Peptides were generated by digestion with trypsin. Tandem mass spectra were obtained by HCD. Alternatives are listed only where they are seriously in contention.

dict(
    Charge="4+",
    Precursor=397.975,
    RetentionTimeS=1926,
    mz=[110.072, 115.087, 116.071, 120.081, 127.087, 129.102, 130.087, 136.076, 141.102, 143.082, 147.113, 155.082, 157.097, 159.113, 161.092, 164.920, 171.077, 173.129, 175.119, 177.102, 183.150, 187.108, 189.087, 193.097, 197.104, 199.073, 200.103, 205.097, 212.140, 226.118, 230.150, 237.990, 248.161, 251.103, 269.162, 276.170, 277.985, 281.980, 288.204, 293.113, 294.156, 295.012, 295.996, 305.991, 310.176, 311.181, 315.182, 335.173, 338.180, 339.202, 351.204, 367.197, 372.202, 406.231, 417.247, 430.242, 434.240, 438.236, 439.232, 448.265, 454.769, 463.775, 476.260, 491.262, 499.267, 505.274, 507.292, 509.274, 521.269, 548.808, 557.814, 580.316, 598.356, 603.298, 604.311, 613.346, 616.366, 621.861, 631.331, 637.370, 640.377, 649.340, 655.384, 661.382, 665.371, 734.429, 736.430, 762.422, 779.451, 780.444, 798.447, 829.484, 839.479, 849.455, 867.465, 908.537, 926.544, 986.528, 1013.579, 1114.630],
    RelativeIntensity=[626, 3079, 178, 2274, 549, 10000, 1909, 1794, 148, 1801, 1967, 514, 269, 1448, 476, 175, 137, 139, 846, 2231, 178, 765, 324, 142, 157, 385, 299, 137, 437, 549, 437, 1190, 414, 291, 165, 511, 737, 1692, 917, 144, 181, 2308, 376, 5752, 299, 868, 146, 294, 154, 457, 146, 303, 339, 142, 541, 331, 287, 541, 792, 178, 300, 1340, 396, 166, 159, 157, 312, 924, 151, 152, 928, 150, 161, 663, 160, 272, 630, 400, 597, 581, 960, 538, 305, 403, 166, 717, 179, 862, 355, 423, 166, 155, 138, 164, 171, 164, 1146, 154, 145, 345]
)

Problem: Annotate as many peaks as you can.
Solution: {"a2": 115.087, "y2-NH3++": 116.071, "Imm-F": 120.081, "y1-H2O": 129.102, "y1-NH3": 130.087, "b2": 143.082, "y1": 147.113, "b3": 200.103, "y2-H2O": 230.150, "y2": 248.161, "int PGR": 311.181, "y4": 406.231, "int GFKT": 434.240, "y9-H2O++": 454.769, "y9++": 463.775, "y10++": 507.292, "y11-H2O++": 548.808, "y11++": 557.814, "y6-H2O": 598.356, "y12-NH3++": 613.346, "y6": 616.366, "y12++": 621.861, "y8": 829.484, "y9-H2O": 908.537, "y9": 926.544, "y10": 1013.579, "y11": 1114.630}

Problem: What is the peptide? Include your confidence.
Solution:
#1 AAGFKTSPGRPLGTTK 0.99

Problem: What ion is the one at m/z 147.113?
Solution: The m/z 147.113 peak is y1, meaning the last residue (K), charge 1+.

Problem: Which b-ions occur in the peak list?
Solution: b2 and b3.